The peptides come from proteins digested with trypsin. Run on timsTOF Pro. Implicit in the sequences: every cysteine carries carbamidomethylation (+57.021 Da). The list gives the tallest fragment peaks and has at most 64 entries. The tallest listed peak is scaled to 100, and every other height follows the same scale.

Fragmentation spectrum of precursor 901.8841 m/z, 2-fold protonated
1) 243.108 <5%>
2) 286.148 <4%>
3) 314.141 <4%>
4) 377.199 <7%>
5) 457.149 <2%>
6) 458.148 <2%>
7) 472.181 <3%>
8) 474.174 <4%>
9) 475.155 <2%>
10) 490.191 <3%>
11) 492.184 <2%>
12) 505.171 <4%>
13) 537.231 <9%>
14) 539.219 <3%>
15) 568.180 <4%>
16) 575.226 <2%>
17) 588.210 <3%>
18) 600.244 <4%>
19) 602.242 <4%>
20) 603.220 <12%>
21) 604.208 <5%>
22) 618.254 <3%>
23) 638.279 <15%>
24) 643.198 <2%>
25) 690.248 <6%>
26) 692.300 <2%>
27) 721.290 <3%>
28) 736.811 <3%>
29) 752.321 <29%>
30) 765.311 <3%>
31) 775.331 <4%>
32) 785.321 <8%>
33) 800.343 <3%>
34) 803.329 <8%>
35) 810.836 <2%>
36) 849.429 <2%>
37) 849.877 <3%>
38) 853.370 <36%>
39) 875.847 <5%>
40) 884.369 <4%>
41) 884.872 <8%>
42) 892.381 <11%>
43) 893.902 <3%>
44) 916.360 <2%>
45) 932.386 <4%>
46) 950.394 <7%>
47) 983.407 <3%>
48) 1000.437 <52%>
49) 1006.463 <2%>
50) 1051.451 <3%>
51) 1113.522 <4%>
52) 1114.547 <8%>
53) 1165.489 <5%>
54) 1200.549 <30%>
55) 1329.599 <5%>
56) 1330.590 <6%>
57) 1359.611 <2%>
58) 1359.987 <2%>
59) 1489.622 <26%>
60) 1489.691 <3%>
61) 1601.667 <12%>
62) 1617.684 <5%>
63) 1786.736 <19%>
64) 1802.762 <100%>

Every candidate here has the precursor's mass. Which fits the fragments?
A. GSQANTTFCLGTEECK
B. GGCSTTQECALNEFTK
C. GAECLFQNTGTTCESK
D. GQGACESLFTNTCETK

D, which is GQGACESLFTNTCETK. Matched b and y ions stand at 0 for A, 0 for B, 0 for C and 20 for D.

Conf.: near certain
Fragment annotation: {"y3+": 377.199, "y4+": 537.231, "y5+": 638.279, "y6+": 752.321, "y7+": 853.370, "y8+": 1000.437, "y9+": 1113.522, "y10+": 1200.549, "y11+": 1329.599, "y12+": 1489.622, "y14+": 1617.684, "b3+": 243.108, "b4+": 314.141, "b5+": 474.174, "b6+": 603.220, "b7+": 690.248, "b8+": 803.329, "b9+": 950.394, "b10+": 1051.451, "b11+": 1165.489, "y8-NH3+": 983.407, "y12-NH3++": 736.811, "y14-H2O++": 800.343, "b5-NH3+": 457.149, "b8-H2O+": 785.321, "b9-H2O+": 932.386, "a4+": 286.148, "a6+": 575.226, "a8+": 775.331, "precursor+": 1802.762, "int(CESL)": 490.191, "int(NTCE)": 505.171}